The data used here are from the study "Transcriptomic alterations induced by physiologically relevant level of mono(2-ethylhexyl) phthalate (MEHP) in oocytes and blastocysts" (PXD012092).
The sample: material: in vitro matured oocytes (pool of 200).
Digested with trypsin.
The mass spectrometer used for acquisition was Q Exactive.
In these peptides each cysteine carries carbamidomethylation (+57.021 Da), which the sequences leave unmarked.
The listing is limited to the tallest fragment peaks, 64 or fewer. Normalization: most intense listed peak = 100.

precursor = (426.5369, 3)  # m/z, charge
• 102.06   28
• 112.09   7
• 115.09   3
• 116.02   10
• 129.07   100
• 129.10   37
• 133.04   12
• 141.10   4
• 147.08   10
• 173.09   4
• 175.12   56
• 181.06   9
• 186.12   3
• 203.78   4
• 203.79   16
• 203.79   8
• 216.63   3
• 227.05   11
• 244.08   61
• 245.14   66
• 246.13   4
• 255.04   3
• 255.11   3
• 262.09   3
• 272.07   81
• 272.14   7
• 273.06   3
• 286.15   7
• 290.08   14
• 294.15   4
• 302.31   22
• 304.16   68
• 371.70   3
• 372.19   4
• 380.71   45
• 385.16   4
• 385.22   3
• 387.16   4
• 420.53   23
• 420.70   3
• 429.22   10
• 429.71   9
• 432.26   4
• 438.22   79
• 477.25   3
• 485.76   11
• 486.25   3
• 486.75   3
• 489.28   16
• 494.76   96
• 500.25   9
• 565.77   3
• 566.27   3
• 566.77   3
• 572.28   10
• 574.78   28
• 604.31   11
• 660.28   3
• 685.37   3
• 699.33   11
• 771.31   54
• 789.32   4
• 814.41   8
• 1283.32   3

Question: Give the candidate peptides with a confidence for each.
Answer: ECLDRDGKER, 99%

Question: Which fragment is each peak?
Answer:
a1: 102.06
Imm-R-17: 112.09
Imm-C(cam): 133.04
y1: 175.12
internal GK: 186.12
y3^2: 216.63
y4^2: 245.14
a2: 262.09
b2-18: 272.07
internal DR: 272.14
y2-18: 286.15
b2: 290.08
y5-17^2: 294.15
y2: 304.16
y6-18^2: 371.70
y6-17^2: 372.19
y6^2: 380.71
b3-18: 385.16
internal LDR: 385.22
internal DRD: 387.16
p-18^3: 420.53
y7-18^2: 429.22
y7-17^2: 429.71
y3: 432.26
y7^2: 438.22
y8-18^2: 485.76
y8-17^2: 486.25
y8-17^2+i: 486.75
y4: 489.28
y8^2: 494.76
internal LDRD: 500.25
y9-18^2: 565.77
y9-17^2: 566.27
y9-17^2+i: 566.77
y9^2: 574.78
y5: 604.31
b6-18: 771.31
b6: 789.32

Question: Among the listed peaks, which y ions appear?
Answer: y1, y2, y3, y4, y5, y6, y7, y8 and y9.

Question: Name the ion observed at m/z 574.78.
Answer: Assignment for m/z 574.78: y9^2, i.e. the last 9 residues (CLDRDGKER), charge 2+.